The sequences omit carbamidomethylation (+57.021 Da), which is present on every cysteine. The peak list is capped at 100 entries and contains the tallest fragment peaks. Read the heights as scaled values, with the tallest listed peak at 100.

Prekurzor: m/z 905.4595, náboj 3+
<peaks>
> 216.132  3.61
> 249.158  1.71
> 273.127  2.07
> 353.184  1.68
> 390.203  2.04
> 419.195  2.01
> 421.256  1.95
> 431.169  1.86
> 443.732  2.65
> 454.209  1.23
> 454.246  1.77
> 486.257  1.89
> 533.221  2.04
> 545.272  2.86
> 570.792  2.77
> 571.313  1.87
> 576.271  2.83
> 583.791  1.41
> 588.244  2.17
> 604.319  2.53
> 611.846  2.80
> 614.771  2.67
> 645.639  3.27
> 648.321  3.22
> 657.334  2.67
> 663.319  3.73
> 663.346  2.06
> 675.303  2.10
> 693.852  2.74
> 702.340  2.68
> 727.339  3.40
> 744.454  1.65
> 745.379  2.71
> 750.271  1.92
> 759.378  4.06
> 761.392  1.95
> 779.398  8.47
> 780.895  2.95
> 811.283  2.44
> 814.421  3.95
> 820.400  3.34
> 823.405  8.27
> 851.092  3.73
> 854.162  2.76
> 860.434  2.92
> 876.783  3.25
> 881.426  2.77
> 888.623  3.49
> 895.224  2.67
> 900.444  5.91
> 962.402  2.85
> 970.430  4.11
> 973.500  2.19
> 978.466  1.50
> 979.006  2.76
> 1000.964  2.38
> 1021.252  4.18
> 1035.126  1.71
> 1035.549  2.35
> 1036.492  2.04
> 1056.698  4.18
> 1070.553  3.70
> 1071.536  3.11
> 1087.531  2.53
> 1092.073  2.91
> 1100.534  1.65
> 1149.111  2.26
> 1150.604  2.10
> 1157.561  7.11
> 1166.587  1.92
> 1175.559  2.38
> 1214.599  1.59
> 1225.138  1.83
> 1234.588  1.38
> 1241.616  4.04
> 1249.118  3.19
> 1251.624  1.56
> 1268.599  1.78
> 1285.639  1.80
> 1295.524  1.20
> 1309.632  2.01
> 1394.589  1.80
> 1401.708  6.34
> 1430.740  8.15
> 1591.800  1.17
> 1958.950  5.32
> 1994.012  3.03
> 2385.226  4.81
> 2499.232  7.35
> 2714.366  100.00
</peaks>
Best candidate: SKDSDLLVHTSFVQSPSSLDHLSSK
ID confidence: high
Lower-ranked matches: none
Chemical formula: C117H188N32O42 | Calculated monoisotopic mass: 2713.3559 Da | Bonds covered: 11 of 24 | Residues the ladder does not order: S1-K2, D3-S4, V8-H9, T10-V13, S18-D20, H21-K25
Labelled peaks: 216.13 [b2], 443.73 [y8(2+)], 533.22 [b5], 571.31 [y5], 583.79 [b11-17(2+)], 657.33 [b12-17(2+)], 759.38 [b7], 779.40 [b14(2+)], 860.43 [y16(2+)], 973.50 [y9], 1070.55 [y10], 1149.11 [y21(2+)], 1157.56 [y11], 1166.59 [b11-17], 1241.62 [y23-17(2+)], 1268.60 [y12-17], 1285.64 [y12], 2499.23 [y23], 2714.37 [parent]

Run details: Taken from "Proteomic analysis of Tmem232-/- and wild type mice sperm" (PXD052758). Biological source: Mus musculus. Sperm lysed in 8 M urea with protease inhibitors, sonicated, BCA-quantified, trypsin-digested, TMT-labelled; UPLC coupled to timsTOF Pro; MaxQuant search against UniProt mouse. The proteins had been digested by trypsin. The mass spectrometer used for acquisition was timsTOF Pro. Charge deconvolution was applied to those fragments whose charge was readable.